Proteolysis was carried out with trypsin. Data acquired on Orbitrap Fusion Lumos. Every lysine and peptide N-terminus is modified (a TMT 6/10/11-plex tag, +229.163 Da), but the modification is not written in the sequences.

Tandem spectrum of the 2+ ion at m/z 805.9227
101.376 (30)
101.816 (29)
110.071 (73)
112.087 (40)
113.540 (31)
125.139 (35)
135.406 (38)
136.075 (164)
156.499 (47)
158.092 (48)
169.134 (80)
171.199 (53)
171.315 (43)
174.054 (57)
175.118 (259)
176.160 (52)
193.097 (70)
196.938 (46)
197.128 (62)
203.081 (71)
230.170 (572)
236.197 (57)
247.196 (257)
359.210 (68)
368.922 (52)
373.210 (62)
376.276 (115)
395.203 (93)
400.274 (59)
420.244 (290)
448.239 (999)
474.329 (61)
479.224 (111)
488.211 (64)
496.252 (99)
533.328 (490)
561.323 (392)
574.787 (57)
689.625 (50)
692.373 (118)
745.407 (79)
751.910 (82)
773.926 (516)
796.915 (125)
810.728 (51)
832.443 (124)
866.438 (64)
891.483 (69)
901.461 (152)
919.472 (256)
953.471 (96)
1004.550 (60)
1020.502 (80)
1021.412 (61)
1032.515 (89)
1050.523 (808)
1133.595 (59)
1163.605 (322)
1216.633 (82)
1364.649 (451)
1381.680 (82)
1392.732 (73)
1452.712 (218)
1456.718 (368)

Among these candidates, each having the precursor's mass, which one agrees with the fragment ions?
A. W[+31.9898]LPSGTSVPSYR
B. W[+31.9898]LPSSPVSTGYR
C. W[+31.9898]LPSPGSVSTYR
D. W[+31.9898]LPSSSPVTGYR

The peptide is W[+31.9898]LPSSSPVTGYR (D).

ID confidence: very likely, 90%
Fragment ions:
448.239,b(1)
1050.523,y(10)
230.170,intact tag
533.328,a(2)
561.323,b(2)
1163.605,y(11)
420.244,a(1)
175.118,y(1)
919.472,b(6)
136.075,Imm-Y
901.461,b(6)-H2O
796.915,prec-H2O++
832.443,b(5)
692.373,y(6)
479.224,y(4)-NH3
496.252,y(4)
953.471,y(9)
395.203,y(3)
1032.515,y(10)-H2O
1216.633,b(9)
169.134,internal PV-CO
745.407,b(4)
891.483,a(6)
866.438,y(8)
197.128,internal PV
158.092,y(1)-NH3
112.087,Imm-R-NH3